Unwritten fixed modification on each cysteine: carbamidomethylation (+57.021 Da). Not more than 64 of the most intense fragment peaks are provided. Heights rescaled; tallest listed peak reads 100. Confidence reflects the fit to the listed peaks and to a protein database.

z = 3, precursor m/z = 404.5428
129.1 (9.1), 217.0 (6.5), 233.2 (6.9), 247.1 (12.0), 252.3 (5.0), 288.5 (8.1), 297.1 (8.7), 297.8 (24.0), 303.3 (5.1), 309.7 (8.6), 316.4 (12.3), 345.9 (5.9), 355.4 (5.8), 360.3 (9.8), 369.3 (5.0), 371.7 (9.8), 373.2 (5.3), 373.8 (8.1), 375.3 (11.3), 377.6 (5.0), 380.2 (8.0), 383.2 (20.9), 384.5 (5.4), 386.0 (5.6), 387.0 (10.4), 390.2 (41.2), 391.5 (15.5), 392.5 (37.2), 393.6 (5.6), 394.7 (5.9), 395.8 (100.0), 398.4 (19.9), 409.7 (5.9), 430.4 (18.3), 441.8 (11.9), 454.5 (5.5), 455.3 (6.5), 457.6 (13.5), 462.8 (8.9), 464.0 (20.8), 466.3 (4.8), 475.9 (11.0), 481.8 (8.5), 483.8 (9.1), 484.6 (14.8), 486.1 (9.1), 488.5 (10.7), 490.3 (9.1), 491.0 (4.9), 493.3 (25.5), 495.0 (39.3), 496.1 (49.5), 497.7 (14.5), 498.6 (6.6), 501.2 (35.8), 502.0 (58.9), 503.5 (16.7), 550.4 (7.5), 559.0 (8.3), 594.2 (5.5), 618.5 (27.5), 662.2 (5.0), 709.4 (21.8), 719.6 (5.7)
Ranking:
- HQNITDISQR - 0.99
PTMs: none
Molecular formula: C49H82N18O18
Monoisotopic mass: 1210.6054 Da
Intensity explained: 23%
Bond coverage: 6 of 9
Precursor neutral mass: 1210.607 Da
Peak labels: 303.3 (y2) | 390.2 (y3) | 503.5 (y4) | 252.3 (y4²⁺) | 618.5 (y5) | 309.7 (y5²⁺) | 719.6 (y6) | 360.3 (y6²⁺) | 380.2 (b3) | 493.3 (b4) | 594.2 (b5) | 297.8 (b5²⁺) | 709.4 (b6) | 355.4 (b6²⁺) | 455.3 (b8²⁺)

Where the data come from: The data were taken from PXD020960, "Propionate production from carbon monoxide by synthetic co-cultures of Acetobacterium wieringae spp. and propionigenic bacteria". The study covers Acetobacterium wieringae and Anaerotignum neopropionicum DSM 3847. Sample details: strain: Acetobacterium wieringae strain JM + Anaerotignum neopropionicum DSM 3847; material: cell pellet; treatment: carbon monoxide with 20 mM acetate; medium: basal medium with 1 mM formate, 0.1 g/L yeast extract, 20 mM acetate, CO/N2/CO2 (50:30:20) headspace; time: day 4; extract: SDS lysate, in-gel trypsin digest; fraction: gel slice 1. The protein sample was treated with trypsin for digestion. Instrument = LTQ Orbitrap; fragmentation = CID. Fragment masses are of low resolution, good to about 0.5 m/z.